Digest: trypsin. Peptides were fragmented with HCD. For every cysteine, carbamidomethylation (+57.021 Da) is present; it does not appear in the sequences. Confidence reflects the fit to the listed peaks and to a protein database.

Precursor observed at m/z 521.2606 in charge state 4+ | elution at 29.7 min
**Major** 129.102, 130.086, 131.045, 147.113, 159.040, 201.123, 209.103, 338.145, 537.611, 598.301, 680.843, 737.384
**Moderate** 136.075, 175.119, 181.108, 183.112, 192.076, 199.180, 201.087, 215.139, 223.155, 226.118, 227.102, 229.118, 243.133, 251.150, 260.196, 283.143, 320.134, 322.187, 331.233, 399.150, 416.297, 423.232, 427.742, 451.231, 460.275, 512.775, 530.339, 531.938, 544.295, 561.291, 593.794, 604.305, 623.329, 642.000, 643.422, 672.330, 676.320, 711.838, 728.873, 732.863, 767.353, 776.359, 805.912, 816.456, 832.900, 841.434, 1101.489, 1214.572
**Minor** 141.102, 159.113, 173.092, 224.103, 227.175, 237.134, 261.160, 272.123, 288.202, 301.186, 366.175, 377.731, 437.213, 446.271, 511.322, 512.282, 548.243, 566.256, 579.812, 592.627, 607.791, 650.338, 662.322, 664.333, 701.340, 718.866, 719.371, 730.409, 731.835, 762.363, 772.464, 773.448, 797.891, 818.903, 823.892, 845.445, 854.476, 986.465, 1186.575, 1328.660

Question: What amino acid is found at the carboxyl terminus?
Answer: That is lysine (K).

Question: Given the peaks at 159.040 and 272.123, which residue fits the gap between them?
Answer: They sit 113.083 apart, and that matches leucine or isoleucine (L/I) (residue mass 113.084).

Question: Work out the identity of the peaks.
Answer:
ion	m/z
y14 3+	537.611
y1	147.113
y13 2+	737.384
y12 2+	680.843
y1-NH3	130.086
y1-H2O	129.102
a1	131.045
b1	159.040
int EAH	338.145
y15 3+	561.291
b12 2+	676.320
y16 3+	604.305
int EAH-H2O	320.134
y11 2+	623.329
y2	260.196
y14 2+	805.912
y4	460.275
y9 2+	544.295
int LEAH	451.231
y13-NH3 2+	728.873
y12-NH3 2+	672.330
y15 2+	841.434
y17 3+	642.000
int AHI	322.187
y3	331.233
b2	272.123
y7	845.445
int HID	366.175
int AHID	437.213
y10 2+	579.812

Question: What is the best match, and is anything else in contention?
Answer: {"(carb)-DLEAHIDSANKNRDEAIK": "99%"}

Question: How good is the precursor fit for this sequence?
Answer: The deviation from the calculated m/z of 521.2607 is -0.2 ppm.

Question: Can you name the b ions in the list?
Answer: b1, b2 and b12.

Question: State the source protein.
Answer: Myosin-9 (MYH9, P35579), residues 1621 to 1638.